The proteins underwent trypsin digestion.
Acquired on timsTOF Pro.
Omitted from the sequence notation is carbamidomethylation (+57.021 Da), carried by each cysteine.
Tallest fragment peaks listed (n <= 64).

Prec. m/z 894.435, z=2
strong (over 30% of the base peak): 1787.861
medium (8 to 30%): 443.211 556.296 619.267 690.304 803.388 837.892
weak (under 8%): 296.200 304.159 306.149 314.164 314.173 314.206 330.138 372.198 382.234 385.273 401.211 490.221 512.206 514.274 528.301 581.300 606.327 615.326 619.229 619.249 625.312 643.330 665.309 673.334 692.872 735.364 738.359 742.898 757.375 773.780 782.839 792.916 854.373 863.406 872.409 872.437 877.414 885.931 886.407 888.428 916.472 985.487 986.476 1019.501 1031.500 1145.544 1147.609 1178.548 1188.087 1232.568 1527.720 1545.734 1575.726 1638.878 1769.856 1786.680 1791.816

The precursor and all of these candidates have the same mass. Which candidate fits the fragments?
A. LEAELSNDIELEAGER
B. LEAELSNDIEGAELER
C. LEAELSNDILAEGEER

Option C, LEAELSNDILAEGEER. Matches among the b and y ions: 16 for A, 16 for B and 19 for C.

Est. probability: 0.99
Peak labels:
  1787.861 prec
  803.388 y7
  556.296 b5
  690.304 y6
  619.267 y5
  443.211 b4
  837.892 y15 2+
  1545.734 y14
  490.221 y4
  1232.568 y11
  885.931 prec-NH3 2+
  643.330 b6
  314.173 b3
  872.409 b8
  916.472 y8
  1527.720 y14-H2O
  673.334 y12 2+
  757.375 b7
  1031.500 y9
  625.312 b6-H2O
  1145.544 y10
  528.301 a5
  985.487 b9
  304.159 y2